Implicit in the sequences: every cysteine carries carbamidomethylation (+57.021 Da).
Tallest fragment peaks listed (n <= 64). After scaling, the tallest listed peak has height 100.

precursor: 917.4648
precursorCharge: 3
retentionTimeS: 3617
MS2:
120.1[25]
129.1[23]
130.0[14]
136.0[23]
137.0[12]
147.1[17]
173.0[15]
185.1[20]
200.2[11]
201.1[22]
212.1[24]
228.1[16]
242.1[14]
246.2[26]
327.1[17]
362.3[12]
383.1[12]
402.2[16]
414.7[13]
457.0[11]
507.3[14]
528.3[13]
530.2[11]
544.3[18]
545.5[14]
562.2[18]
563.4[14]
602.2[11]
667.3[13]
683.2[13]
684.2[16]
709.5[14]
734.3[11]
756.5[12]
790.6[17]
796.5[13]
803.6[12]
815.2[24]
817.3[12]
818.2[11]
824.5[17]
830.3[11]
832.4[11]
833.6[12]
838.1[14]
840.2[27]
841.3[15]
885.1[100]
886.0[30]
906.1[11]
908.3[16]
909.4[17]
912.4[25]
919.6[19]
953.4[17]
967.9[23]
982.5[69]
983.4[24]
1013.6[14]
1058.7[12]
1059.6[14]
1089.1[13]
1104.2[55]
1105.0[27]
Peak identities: 147.1 -> y1, 246.2 -> y2, 402.2 -> y4, 544.3 -> y6, 817.3 -> y9, 1058.7 -> y11, 803.6 -> y15^2, 885.1 -> y16^2, 982.5 -> b8, 790.6 -> b12^2, 1104.2 -> b18^2, 129.1 -> a1 or y1-18, 120.1 -> immonium F, 136.0 -> immonium Y, 983.4 -> b8 isotope
Suggested sequence: RFEGTIYDYRDYILQSADAAGVVK
Reliability: 90%
Mods: none | Formula: C124H188N32O39 | Precursor mass error: +0.5 ppm | Share of listed intensity explained: 37% | Cleavages seen: 9 of 23 | Residues the ladder does not order: R1-D8, R10-Y12, L14-Q15, S16-D18, G21-V22

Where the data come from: Material from Saccharomyces cerevisiae was analysed. Chromatin pellets in 8 M urea, reduced/alkylated, Benzonase plus LysC then trypsin digestion, C18 desalting; 50 cm C18 nano-LC (nLC1000) on Orbitrap Fusion, HCD/EThcD fragmentation, ion-trap MS/MS, SILAC quantification. Conditions of this sample: material: chromatin fraction. Protein digestion was performed with trypsin. Note that the data were acquired on Orbitrap Fusion with HCD fragmentation. Expect fragment mass errors of up to 0.5 m/z.